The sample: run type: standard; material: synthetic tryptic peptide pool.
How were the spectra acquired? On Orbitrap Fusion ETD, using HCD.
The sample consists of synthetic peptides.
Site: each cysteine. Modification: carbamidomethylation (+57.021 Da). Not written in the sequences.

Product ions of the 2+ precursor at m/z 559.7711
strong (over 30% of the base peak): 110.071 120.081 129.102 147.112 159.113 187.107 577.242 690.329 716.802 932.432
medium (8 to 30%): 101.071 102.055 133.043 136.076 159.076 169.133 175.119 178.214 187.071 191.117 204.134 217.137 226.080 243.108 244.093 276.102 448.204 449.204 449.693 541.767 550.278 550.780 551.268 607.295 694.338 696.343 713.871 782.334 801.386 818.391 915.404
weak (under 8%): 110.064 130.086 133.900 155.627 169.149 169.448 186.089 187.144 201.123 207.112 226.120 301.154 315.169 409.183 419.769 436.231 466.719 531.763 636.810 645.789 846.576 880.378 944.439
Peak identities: y1 +K 147.112, y2 +G 204.134, y4 +ED 448.204, y5 +E 577.242, y6 +L 690.329, y7 +Q 818.391, y8 +N 932.432, y8++ 466.719, b2 +SV 187.107, b3 +N 301.154, b8 915.404, y1-H2O 129.102, y1-NH3 130.086, a2 159.113, NQ internal 243.108, Q immonium 101.071, E immonium 102.055
Proposed peptide: SVNQLEEDGK
Reliability: high, 99%
Mods: none
Formula: C45H75N13O20
Matched intensity: 47%
Cleavages seen: 7 of 9
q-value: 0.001
Neutral mass: 1117.528 Da
Cleavage: one end was not made by the enzyme